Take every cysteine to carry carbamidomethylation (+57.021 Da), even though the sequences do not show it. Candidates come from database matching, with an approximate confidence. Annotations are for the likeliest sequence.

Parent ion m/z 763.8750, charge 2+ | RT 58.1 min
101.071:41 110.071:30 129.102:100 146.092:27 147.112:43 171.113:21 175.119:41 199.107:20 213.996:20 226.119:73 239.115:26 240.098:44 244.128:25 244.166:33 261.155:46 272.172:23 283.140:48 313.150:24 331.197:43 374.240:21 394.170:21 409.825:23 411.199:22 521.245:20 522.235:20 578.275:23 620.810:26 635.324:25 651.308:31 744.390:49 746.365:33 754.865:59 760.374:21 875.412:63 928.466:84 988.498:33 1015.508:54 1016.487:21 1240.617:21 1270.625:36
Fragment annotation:
147.112,y1 +K
261.155,y2 +N
374.240,y3 +L
760.374,y6 +EEQ
875.412,y7 +D
988.498,y8 +I
1270.625,y11 +GPQ
411.199,b4
129.102,y1-H2O
244.128,y2-NH3
239.115,b2-H2O
240.098,b2-NH3
394.170,b4-NH3
521.245,b5-H2O
522.235,b5-NH3
101.071,a1
754.865,precursor-H2O^2
283.140,internal QGP
Suggested sequence: QQGPQIDEEQLNK
Estimated confidence: 99%
Competing matches: none
Modified residues: none
Chemical formula: C63H103N19O25
Monoisotopic mass: 1525.7372 Da
Precursor error: -1.2 ppm
Source protein: Omega-crystallin (DPMN_137936, A0A9D4G6D6)
Residues: 332-344
Residues the ladder does not order: G3-P4, E8-Q10

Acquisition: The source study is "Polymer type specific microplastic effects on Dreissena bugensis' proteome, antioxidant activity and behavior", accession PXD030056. In terms of species, the sample is from Dreissena rostriformis bugensis. Sample details: material: digestive gland. The protease here was trypsin. Instrument: Q Exactive HF-X.